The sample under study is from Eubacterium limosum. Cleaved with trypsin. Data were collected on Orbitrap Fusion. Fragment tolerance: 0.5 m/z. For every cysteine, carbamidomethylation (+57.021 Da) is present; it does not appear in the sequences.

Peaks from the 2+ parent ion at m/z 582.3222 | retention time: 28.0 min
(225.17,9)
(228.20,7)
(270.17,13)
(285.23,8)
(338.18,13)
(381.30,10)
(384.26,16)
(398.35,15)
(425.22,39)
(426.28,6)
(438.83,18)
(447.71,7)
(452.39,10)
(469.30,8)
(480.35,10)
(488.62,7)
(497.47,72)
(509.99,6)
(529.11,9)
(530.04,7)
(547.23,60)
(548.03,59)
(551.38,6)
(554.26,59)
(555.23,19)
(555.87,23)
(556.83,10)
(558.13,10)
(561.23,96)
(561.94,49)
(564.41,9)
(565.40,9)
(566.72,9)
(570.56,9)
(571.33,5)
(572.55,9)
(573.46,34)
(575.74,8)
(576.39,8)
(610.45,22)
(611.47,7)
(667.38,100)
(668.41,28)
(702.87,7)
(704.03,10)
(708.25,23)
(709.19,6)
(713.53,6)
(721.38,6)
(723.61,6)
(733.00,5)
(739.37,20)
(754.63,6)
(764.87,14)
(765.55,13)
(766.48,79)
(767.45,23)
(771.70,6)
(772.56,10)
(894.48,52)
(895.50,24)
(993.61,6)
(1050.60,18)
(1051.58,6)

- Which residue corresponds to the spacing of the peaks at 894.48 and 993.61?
  A residue mass of 99.07, that of valine (V), matches the observed gap of 99.13.

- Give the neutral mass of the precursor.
  Computed: 1162.630 Da. Method: (m/z − 1.00728) × 2.

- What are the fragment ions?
  338.18 → y(2) +YR
425.22 → y(3) +S
554.26 → y(4) +E
667.38 → y(5) +L
766.48 → y(6) +V
894.48 → y(7) +Q
447.71 → y(7)++
993.61 → y(8) +V
1050.60 → y(9) +G
270.17 → b(3) +IGV
398.35 → b(4) +Q
610.45 → b(6) +VL
739.37 → b(7) +E
381.30 → b(4)-NH3
480.35 → b(5)-NH3
721.38 → b(7)-H2O
497.47 → y(8)++ or b(5)
573.46 → parent-H2O++
426.28 → y(3) iso1
555.23 → y(4) iso1
611.47 → b(6) iso1
668.41 → y(5) iso1
767.45 → y(6) iso1
895.50 → y(7) iso1
1051.58 → y(9) iso1

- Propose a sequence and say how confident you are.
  {"IGVQVLESYR": "99%"}

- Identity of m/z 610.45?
  The ion b(6) accounts for m/z 610.45: the first 6 residues (IGVQVL), charge 1+.

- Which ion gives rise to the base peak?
  The annotation at m/z 667.38 is y(5), which stands for the last 5 residues (LESYR), charge 1+.